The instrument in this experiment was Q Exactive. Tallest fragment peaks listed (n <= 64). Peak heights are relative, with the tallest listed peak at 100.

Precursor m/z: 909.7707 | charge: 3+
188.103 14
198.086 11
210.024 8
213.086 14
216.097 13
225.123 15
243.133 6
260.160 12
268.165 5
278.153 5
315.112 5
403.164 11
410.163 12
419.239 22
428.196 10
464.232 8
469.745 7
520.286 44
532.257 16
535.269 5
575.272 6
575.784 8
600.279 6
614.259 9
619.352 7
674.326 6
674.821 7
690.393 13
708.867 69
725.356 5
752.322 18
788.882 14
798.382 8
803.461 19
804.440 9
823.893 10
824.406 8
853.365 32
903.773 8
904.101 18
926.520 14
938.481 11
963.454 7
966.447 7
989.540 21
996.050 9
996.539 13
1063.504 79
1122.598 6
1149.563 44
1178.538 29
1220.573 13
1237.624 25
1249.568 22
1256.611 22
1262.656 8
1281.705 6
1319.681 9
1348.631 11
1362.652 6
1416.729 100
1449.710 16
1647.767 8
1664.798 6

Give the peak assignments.
ion	m/z
y9	1063.504
y7	853.365
y10	1178.538
y22^2	1256.611
y11	1249.568
y6	752.322
parent-NH3^3	904.101
y9^2	532.257
a2	188.103
internal PD	213.086
b2	216.097
b11-NH3	1220.573
b4-H2O	410.163
b12-NH3	1348.631
b2-H2O	198.086
b15-H2O^2	823.893
b15-H2O^2+i	824.406
b15-NH3	1647.767
y3	464.232
parent-H2O^3	903.773
b12-NH3^2	674.821
b9-NH3	963.454
y8	966.447
b12-H2O^2	674.326
y12	1362.652
b15	1664.798
b10-NH3^2	575.272
internal PITGC[Carbamidomethyl]A	600.279
y4	535.269
y2	278.153

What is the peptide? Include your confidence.
QSPDPIDRAWAQLADPITGC[Carbamidomethyl]AWMK - confident, 99%

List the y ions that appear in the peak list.
y2, y3, y4, y6, y7, y8, y9, y10, y11, y12 and y22.

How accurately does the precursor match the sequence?
From the calculated m/z, 909.7721, an error of -1.5 ppm follows.

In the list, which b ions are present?
b2 and b15.

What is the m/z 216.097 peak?
The ion observed at m/z 216.097 is b2. It represents the first 2 residues (QS), charge 1+.